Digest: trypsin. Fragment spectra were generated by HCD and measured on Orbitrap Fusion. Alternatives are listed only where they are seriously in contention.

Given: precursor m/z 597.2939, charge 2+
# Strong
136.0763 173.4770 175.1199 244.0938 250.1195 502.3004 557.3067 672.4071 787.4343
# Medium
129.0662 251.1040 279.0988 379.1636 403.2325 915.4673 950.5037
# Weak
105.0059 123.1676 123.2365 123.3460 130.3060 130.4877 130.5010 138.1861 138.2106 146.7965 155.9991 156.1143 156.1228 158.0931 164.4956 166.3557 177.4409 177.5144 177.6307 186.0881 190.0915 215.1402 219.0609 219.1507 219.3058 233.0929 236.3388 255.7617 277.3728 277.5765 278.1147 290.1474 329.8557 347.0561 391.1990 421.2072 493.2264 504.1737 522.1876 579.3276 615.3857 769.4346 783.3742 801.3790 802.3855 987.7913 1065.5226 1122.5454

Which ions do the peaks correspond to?
y1 = 175.1199; y2 = 290.1474; y3 = 403.2325; y4 = 502.3004; y5 = 615.3857; y6 = 672.4071; y7 = 787.4343; y8 = 950.5037; y9 = 1065.5226; y10 = 1122.5454; b2 = 129.0662; b3 = 244.0938; b5 = 522.1876; y1-NH3 = 158.0931; b5-H2O = 504.1737; internal DY-CO = 251.1040; internal DY = 279.0988; imm. Y = 136.0763

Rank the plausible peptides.
AGDYDGIVIDR - near certain, 99%

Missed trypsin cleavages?
No missed cleavages.

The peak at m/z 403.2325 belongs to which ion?
m/z 403.2325: y3, the last 3 residues (IDR), charge 1+.

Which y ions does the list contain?
y1, y2, y3, y4, y5, y6, y7, y8, y9 and y10.